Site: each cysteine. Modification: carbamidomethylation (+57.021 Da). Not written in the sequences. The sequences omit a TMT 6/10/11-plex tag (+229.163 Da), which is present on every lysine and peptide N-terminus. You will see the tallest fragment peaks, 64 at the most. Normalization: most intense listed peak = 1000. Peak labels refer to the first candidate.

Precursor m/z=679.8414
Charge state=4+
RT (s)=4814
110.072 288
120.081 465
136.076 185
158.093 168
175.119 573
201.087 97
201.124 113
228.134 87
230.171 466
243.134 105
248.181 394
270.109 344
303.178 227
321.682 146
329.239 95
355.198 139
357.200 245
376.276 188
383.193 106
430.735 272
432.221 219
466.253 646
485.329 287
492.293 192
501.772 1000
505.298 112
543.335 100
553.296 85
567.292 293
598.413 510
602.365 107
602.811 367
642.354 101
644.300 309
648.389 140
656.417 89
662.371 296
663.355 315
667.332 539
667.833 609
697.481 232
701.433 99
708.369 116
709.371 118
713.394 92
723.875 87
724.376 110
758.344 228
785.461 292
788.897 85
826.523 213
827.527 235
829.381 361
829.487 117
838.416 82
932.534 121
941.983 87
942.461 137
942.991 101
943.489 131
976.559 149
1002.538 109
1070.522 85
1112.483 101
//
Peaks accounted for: 175.12 y1, 303.18 y2, 432.22 y3, 644.30 y5, 758.34 y6, 829.38 y7, 942.46 y8, 1070.52 y10, 505.30 b2, 642.35 b3, 321.68 b3++, 713.39 b4, 357.20 b4++, 430.74 b5++, 466.25 b6++, 1002.54 b7, 501.77 b7++, 567.29 b8++, 602.81 b9++, 667.33 b10++, 723.88 b11++, 158.09 y1-NH3, 201.09 int AE, 243.13 int EL, 110.07 H immonium, 120.08 F immonium, 230.17 intact tag, 667.83 b10++ 13C, 724.38 b11++ 13C
Suggested sequence: FQHAFAAMAELEAGAIANPDEQR
Confidence: 99%
Modified residues: only the fixed ones
Formula: C116[13C]4H183N32[15N]O37S
Mass error: +3.2 ppm
Intensity explained: 58%
Bonds covered: 18 of 22
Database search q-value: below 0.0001
Species: Synechococcus elongatus
Likely also present: VGVLVEVNCETDFVAR, charge 3, m/z 679.36; its peaks: 485.33 b3, 492.29 y4, 598.41 b4, 697.48 b5, 708.37 y6, 826.52 b6

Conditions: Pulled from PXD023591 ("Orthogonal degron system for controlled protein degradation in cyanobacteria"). The origin of the sample is Synechococcus elongatus PCC 7942 = FACHB-805. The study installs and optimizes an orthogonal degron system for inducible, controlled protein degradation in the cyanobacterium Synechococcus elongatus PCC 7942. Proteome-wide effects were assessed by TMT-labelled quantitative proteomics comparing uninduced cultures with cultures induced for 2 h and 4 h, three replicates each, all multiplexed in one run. Recorded for this sample: strain: PCC 7942; method: TMT labelling, nanoLC-MS/MS Q Exactive HF-X, HCD DDA; mixed conditions: uninduced, 2 h induced, 4 h induced degron system (3 replicates each). The proteins were cleaved with trypsin.